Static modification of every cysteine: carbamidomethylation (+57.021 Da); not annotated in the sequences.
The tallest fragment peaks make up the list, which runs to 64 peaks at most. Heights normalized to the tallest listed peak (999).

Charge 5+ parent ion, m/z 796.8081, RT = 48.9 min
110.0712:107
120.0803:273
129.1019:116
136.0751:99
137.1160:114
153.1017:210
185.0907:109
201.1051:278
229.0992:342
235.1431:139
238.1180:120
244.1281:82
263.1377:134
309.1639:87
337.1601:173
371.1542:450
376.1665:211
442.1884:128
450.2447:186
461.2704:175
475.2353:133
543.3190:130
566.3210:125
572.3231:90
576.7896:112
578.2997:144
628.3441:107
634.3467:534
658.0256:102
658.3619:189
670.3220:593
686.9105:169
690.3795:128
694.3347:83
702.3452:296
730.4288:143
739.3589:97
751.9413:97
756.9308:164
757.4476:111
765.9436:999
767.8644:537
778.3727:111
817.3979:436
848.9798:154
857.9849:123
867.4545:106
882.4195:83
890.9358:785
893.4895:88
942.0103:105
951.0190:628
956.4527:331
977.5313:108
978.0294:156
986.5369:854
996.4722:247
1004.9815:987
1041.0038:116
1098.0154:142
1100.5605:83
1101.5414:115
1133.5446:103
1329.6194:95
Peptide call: AGAHLQGGAKRVIISAPSADAPMFVMGVNHEKYDNSLK - 0.99
Formula: C174H279N51O52S2
Precursor mass error: -3.9 ppm
Backbone bonds with an ion: 20 of 37
Protein: Glyceraldehyde-3-phosphate dehydrogenase (GAPDH, P04406)
Residues: 108-145
Taxon: Homo sapiens
Neutral mass: 3979.004 Da
Order taken from the database: A1-H4, G7-I14, G27-N29, H30-E31, Y33-D34, N35-K38
Peak identities:
- 461.27: y4
- 739.36: y6
- 867.45: y7
- 1133.54: y9
- 702.35: y12^2
- 767.86: y13^2
- 817.40: y14^2
- 890.94: y15^2
- 956.45: y16^2
- 1004.98: y17^2
- 670.32: y17^3
- 1098.02: y19^2
- 337.16: b4
- 450.24: b5
- 578.30: b6
- 686.91: b14^2
- 730.43: b15^2
- 765.94: b16^2
- 543.32: b17^3
- 857.98: b18^2
- 572.32: b18^3
- 951.02: b20^2
- 634.35: b20^3
- 986.54: b21^2
- 658.03: b21^3
- 690.38: b22^3
- 129.10: y1-18
- 882.42: y15-17^2
- 996.47: y17-17^2
- 309.16: b7-18^2
- 756.93: b16-18^2
- 848.98: b18-18^2
- 942.01: b20-18^2
- 977.53: b21-18^2
- 978.03: b21-17^2
- 185.09: int PS
- 201.11: int PM-28
- 229.10: int PM
- 371.15: int PSAD
- 376.17: int PMF
- 442.19: int PSADA
- 475.24: int PMFV
- 110.07: immonium H
- 120.08: immonium F
- 136.08: immonium Y
- 658.36: b21^3 isotope

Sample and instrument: Organism: Homo sapiens. Sample conditions: material: cell lysate; method: SILAC, Q Exactive; silac pair: MCF-10A vs MCF-7. Digestion protease: trypsin. The fragments were produced by HCD.